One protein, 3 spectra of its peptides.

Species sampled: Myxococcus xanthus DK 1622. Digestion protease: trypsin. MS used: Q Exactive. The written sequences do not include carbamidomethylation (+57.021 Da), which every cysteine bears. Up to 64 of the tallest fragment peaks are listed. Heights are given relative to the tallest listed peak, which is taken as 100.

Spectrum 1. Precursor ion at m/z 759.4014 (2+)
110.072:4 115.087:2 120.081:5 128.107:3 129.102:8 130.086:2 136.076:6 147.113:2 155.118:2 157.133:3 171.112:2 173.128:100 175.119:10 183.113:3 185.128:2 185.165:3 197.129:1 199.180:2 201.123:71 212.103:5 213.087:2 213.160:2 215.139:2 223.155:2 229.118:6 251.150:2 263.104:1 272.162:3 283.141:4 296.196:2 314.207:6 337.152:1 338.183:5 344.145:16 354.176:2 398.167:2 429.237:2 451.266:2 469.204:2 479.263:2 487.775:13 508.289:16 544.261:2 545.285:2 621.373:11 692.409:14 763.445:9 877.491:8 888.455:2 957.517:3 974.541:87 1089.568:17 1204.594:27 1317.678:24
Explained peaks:
173.13  a(2)
974.54  y(9)
201.12  b(2)
1204.59  y(11)
1317.68  y(12)
1089.57  y(10)
508.29  y(4)
344.15  int. LDD
692.41  y(6)
487.78  y(9)++
621.37  y(5)
175.12  y(1)
763.45  y(7)
877.49  y(8)
229.12  int. LD
136.08  imm Y
314.21  b(3)
212.10  int. PN
338.18  y(2)
283.14  int. PNA
185.17  int. VL-CO
957.52  y(9)-NH3
157.13  int. AL-CO
183.11  b(2)-H2O
429.24  b(4)
544.26  b(5)
213.16  int. VL
171.11  int. LG
451.27  y(3)
354.18  int. PNAA
545.29  y(10)++
398.17  int. DPNA
185.13  int. AL
296.20  b(3)-H2O
213.09  int. DP
479.26  y(9)-NH3++
Suggested sequence: TVLDDPNAALGLYR
Chance of being right: 0.99

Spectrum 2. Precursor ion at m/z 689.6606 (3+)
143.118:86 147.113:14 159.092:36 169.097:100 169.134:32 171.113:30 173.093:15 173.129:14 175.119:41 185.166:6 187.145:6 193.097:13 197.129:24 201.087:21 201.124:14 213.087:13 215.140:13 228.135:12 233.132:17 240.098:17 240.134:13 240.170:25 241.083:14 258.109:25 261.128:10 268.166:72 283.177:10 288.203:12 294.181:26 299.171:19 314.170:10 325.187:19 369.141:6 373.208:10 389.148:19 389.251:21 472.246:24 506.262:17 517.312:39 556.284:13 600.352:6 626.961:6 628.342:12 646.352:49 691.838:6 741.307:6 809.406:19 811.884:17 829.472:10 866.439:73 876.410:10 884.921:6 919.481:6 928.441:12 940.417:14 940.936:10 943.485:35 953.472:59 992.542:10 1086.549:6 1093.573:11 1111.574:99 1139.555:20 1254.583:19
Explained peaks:
143.12  a(2)
866.44  y(7)
953.47  y(8)
646.35  y(5)
175.12  y(1)
517.31  y(4)
159.09  imm W
171.11  b(2)
258.11  int. QE
197.13  int. TL-H2O
389.25  y(3)
1139.56  y(9)
299.17  b(3)
389.15  int. DWS
809.41  y(6)
1254.58  y(10)
811.88  y(13)-NH3++
240.10  int. QE-H2O
940.42  y(15)-NH3++
215.14  int. TL
928.44  b(8)
288.20  y(2)
628.34  y(5)-H2O
876.41  y(14)-NH3++
691.84  y(11)++
884.92  y(14)++
187.15  int. TL-CO
Suggested sequence: GIQEQEKDWSGYEQTLR
Chance of being right: 0.90

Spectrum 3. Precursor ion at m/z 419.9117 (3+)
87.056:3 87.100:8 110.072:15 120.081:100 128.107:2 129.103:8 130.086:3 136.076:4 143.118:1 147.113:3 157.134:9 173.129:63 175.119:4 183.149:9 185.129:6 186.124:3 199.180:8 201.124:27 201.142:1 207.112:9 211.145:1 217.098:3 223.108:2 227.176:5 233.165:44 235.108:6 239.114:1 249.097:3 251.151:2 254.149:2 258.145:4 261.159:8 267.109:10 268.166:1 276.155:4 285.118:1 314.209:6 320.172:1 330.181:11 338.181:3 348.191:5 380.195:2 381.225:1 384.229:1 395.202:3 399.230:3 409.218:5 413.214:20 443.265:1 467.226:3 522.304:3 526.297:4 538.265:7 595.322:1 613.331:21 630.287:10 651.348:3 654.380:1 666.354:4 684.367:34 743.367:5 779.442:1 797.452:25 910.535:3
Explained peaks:
120.08  imm F
173.13  int. SL-CO
233.17  a(2)
684.37  y(6)
201.12  int. SL
797.45  y(7)
613.33  y(5)
413.21  y(3)
110.07  imm H
330.18  b(3)-H2O
267.11  int. HE
207.11  y(3)++
157.13  int. LA-CO
199.18  int. LL-CO
261.16  b(2)
129.10  y(1)-H2O
314.21  int. SLL
185.13  int. LA
235.11  int. FS
409.22  int. ASIH
348.19  b(3)
227.18  int. LL
258.15  y(2)-H2O
276.16  y(2)
666.35  y(6)-H2O
526.30  y(4)
217.10  int. FS-H2O
399.23  y(7)++
910.54  y(8)
338.18  int. SIH
130.09  y(1)-NH3
467.23  int. SIHE
147.11  y(1)
395.20  y(3)-H2O
249.10  int. HE-H2O
380.20  int. IHE
251.15  int. IH
779.44  y(7)-H2O
595.32  y(5)-H2O
239.11  int. HE-CO
443.27  b(4)-H2O
320.17  int. SIH-H2O
Suggested sequence: LFSLLASIHEK
Chance of being right: 0.99

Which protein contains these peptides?
Adventurous gliding motility protein AgmK (agmK, Q1D2V1).